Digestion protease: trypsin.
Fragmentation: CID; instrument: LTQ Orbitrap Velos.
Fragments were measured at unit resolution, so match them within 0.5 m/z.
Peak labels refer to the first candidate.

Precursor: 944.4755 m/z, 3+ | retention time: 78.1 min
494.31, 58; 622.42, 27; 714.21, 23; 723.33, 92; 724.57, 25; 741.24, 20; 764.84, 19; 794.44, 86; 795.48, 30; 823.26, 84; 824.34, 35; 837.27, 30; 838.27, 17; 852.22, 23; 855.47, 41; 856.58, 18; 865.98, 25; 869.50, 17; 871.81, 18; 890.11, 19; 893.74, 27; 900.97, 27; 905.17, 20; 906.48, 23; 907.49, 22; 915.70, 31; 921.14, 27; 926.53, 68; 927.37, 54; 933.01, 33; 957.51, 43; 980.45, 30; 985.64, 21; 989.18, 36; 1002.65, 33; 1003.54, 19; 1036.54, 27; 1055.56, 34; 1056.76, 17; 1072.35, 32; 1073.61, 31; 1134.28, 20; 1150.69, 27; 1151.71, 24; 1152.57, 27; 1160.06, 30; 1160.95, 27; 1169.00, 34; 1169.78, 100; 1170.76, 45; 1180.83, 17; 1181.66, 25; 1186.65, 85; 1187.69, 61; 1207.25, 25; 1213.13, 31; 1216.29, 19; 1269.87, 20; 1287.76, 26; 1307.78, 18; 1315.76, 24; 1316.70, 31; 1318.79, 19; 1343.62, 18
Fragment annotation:
494.31: y4
622.42: y5 +Q
723.33: y6 +T
794.44: y7 +A
957.51: y8 +Y
915.70: y16^2
989.18: y17^2 +F
1216.29: y21^2
855.47: b8
1002.65: b9 +F
1073.61: b10 +A
1287.76: b12 +LT
1169.78: b21^2
1213.13: b22^2 +S
906.48: y16-18^2
1036.54: y18-18^2
1150.69: y20-18^2
1207.25: y21-18^2
985.64: b9-17
823.26: y14^2 or b15^2
1186.65: y10 or b11
795.48: y7 13C
856.58: b8 13C
1003.54: b9 13C
Likeliest peptide: VTSLINNLFALTTQENDYATQSM(ox)LK (very strong, 99%)
Modified residues: oxidation on M23 | Formula: C123H199N31O43S | Observed mass: 2830.405 Da